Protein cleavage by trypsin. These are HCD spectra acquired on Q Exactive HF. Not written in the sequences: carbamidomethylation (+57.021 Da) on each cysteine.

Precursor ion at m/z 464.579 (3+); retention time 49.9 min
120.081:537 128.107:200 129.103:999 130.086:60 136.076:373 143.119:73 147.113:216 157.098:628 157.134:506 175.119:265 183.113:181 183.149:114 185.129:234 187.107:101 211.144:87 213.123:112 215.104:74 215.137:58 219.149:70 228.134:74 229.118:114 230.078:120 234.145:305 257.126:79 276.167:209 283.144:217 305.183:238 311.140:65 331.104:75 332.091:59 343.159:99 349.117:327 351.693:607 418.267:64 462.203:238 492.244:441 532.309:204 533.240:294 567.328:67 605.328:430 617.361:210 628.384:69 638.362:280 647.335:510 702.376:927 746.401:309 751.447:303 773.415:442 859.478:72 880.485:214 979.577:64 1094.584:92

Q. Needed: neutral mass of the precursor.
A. From (m/z − 1.00728) × 3 we get 1390.715 Da.

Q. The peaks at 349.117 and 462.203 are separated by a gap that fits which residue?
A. For a gap of 113.086, the match is leucine or isoleucine (L/I), with residue mass 113.084.

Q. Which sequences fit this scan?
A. NSM[+15.9949]IALVDNLASK (0.99)

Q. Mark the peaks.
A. y1-H2O 129.103, y1-NH3 130.086, y1 147.113, y2 234.145, y3 305.183, b3-H2O 331.104, b3-NH3 332.091, internal DNL 343.159, b3 349.117, y4 418.267, b4 462.203, y5 532.309, b5 533.240, y6 647.335, y7 746.401, y8 859.478, b11-CH4SO 1094.584

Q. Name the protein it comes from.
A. Unconventional myosin-Id (MYO1D, O94832), residues 570 to 582.

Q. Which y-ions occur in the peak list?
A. y1, y2, y3, y4, y5, y6, y7 and y8.